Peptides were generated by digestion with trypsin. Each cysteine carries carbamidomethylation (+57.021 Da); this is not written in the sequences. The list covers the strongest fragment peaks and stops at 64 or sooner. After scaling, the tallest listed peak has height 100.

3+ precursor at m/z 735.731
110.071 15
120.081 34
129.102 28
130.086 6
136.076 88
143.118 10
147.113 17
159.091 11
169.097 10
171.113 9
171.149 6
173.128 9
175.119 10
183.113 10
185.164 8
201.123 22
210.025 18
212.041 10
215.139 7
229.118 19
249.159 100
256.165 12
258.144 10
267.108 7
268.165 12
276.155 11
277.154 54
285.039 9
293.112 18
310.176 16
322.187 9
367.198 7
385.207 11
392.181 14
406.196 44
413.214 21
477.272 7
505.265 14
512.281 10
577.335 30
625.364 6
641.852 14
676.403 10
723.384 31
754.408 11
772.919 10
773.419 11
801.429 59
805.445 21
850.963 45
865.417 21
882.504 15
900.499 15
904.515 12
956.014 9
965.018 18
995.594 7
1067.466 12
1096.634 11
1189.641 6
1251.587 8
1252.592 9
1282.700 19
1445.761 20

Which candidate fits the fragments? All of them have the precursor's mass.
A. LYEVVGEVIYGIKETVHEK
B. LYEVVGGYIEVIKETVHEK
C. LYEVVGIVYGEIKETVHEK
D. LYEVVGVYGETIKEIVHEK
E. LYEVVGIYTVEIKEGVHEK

D - LYEVVGVYGETIKEIVHEK.

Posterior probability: 99%
Ions assigned: [(110.071, "immonium H"), (129.102, "y1-H2O"), (130.086, "y1-NH3"), (136.076, "immonium Y"), (147.113, "y1"), (201.123, "int. EV-CO"), (215.139, "int. TI"), (229.118, "int. EV"), (249.159, "a2"), (256.165, "int. VVG"), (258.144, "y2-H2O"), (267.108, "int. HE"), (276.155, "y2"), (277.154, "b2"), (293.112, "int. YE"), (385.207, "int. EVVG"), (392.181, "int. YEV"), (406.196, "b3"), (413.214, "y3"), (477.272, "a4"), (505.265, "b4"), (512.281, "y4"), (625.364, "y5"), (641.852, "y11^2"), (723.384, "y12^2"), (754.408, "y6"), (772.919, "y13^2"), (773.419, "y13^2 13C"), (801.429, "y14^2"), (850.963, "y15^2"), (882.504, "y7"), (900.499, "y16^2"), (956.014, "y17-H2O^2"), (965.018, "y17^2"), (995.594, "y8"), (1096.634, "y9"), (1282.700, "y11"), (1445.761, "y12")]